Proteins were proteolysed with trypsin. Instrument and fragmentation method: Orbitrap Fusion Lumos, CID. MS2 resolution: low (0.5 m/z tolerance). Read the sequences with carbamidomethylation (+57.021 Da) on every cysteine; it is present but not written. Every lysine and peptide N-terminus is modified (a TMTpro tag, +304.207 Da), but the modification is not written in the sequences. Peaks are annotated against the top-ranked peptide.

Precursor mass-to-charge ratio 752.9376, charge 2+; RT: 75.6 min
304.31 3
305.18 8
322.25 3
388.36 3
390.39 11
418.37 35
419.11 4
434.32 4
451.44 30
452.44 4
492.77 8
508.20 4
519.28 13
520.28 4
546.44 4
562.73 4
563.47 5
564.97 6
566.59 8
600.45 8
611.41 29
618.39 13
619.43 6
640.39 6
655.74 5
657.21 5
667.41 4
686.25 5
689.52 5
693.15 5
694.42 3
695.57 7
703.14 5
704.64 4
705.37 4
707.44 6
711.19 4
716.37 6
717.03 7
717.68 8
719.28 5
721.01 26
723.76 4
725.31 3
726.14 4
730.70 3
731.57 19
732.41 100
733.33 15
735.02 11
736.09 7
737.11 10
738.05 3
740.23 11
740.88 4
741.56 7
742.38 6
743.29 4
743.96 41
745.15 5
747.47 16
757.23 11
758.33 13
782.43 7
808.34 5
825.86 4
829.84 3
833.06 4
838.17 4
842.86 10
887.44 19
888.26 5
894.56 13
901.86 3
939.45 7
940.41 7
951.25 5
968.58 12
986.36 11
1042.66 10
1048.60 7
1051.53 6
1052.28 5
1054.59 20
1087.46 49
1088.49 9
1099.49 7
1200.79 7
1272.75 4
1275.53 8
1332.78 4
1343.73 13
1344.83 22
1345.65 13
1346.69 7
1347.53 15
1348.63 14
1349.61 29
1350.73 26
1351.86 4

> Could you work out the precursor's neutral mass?
1503.861 Da = 2 × (m/z − 1.00728).

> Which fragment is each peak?
a1 390.39
b1 418.37
y1-NH3 434.32
y1 451.44
y1+i 452.44
b2 519.28
b2+i 520.28
b3-H2O 600.45
y2 611.41
b3 618.39
b3+i 619.43
precursor-H2O²⁺ 743.96
b4 747.47
y3 758.33
y4 887.44
y4+i 888.26
b5 894.56
y5-H2O 968.58
y5 986.36
b6 1054.59
y6 1087.46
y6+i 1088.49

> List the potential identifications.
1. ITVEFCK (0.99)

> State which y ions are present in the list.
y1, y2, y3, y4, y5 and y6.